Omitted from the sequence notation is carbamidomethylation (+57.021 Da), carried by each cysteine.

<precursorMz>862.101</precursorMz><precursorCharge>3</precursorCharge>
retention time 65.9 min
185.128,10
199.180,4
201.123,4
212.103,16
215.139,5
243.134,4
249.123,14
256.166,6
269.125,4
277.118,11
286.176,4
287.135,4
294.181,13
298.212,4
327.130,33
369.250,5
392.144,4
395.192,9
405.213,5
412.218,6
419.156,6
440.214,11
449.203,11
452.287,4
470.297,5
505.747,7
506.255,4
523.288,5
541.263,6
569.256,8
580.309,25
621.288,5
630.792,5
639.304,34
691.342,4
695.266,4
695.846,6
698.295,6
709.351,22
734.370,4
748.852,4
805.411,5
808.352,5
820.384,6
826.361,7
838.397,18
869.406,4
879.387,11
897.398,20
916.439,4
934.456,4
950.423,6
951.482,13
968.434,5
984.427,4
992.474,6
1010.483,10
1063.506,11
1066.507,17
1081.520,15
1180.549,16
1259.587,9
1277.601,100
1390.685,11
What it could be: {"FEDGYTLALAILPNDLEEGTQFK": 0.99}
Matched intensity: 85%
Bond coverage: 16 of 22
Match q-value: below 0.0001
From protein: tRNA-modifying protein YgfZ (VSAL_I2535, B6EKN9)
Residues: 278-300
Species: Aliivibrio salmonicida
Neutral mass: 2583.281 Da
Residues whose order the peaks leave open: F1-E2, G4-L7, T20-Q21, F22-K23
Annotation: 294.181 = y2; 523.288 = y4; 580.309 = y5; 709.351 = y6; 838.397 = y7; 951.482 = y8; 1066.507 = y9; 1180.549 = y10; 1277.601 = y11; 639.304 = y11++; 1390.685 = y12; 695.846 = y12++; 277.118 = b2; 392.144 = b3; 826.361 = b7; 897.398 = b8; 1010.483 = b9; 1081.520 = b10; 405.213 = y3-NH3; 506.255 = y4-NH3; 691.342 = y6-H2O; 820.384 = y7-H2O; 934.456 = y8-NH3; 1259.587 = y11-H2O; 630.792 = y11-NH3++; 695.266 = b6-H2O; 808.352 = b7-H2O; 879.387 = b8-H2O; 992.474 = b9-H2O; 1063.506 = b10-H2O; 249.123 = a2; 869.406 = a8; 185.128 = int. LA; 212.103 = int. PN; 215.139 = int. TL; 243.134 = int. LE; 256.166 = int. ALA; 269.125 = int. GTQ-H2O; 286.176 = int. TLA; 287.135 = int. GTQ; 298.212 = int. LAL; 327.130 = int. PND; 369.250 = int. LALA; 440.214 = int. LPND; 569.256 = int. PNDLE; 698.295 = int. PNDLEE

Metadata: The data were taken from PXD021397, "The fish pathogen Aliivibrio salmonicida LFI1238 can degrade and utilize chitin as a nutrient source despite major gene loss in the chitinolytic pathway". The analysed material came from Aliivibrio salmonicida LFI1238. Recorded for this sample: strain: LFI1238; medium: minimal medium with 1% beta-chitin as sole carbon source; time: mid-exponential phase. Digestion protease: trypsin. The measurements used Q Exactive as the mass spectrometer and HCD for fragmentation.